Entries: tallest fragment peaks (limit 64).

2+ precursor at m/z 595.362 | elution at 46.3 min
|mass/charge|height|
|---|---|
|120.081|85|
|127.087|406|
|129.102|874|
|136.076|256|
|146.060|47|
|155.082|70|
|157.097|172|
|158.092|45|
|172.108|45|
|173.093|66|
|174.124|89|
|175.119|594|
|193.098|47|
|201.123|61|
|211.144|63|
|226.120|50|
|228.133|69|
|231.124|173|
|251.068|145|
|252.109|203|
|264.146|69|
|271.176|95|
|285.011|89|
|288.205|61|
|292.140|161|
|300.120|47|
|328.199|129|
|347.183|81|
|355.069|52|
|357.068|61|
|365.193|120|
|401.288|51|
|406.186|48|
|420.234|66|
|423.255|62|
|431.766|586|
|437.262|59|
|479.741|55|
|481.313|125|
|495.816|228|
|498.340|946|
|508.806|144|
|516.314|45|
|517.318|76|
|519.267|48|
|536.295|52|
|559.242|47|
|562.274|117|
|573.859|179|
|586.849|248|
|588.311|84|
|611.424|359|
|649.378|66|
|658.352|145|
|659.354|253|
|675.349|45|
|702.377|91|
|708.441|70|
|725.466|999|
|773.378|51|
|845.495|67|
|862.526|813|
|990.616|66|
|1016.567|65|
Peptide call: GVK[Carbamyl]HNIPLLR
Estimated probability: 0.90
PTMs: carbamylation on K3; Theoretical neutral mass: 1188.7091 Da; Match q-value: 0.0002; Source protein: Propionyl-CoA carboxylase alpha chain, mitochondrial (PTSG_01139, F2U0X4); Protein positions: 454-463; Neutral mass: 1188.709 Da
Ions assigned:
129.102: a2
157.097: b2
158.092: y1-NH3
175.119: y1
211.144: internal-IP
228.133: internal-NI
252.109: internal-HN
271.176: y2-NH3
288.205: y2
328.199: b3
365.193: internal-HNI
401.288: y3
423.255: y7-NH3++
431.766: y7++
481.313: y4-NH3
498.340: y4
508.806: y8-NH3++
517.318: y8++
536.295: internal-K[Carbamyl]HNI
562.274: b5-NH3
586.849: p-NH3++
611.424: y5
708.441: y6-NH3
725.466: y6
845.495: y7-NH3
862.526: y7

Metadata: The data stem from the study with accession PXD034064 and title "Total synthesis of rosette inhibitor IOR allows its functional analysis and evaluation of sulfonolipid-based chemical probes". Photoaffinity probe (7.5 µM) labelling with UV crosslinking, then click chemistry to biotin-TAMRA. Streptavidin enrichment with on-bead trypsin/Lys-C digestion, or in-gel digestion. Nano-LC on a 50 cm C18 column, DDA on Q Exactive Plus/HF. Cleaved with trypsin.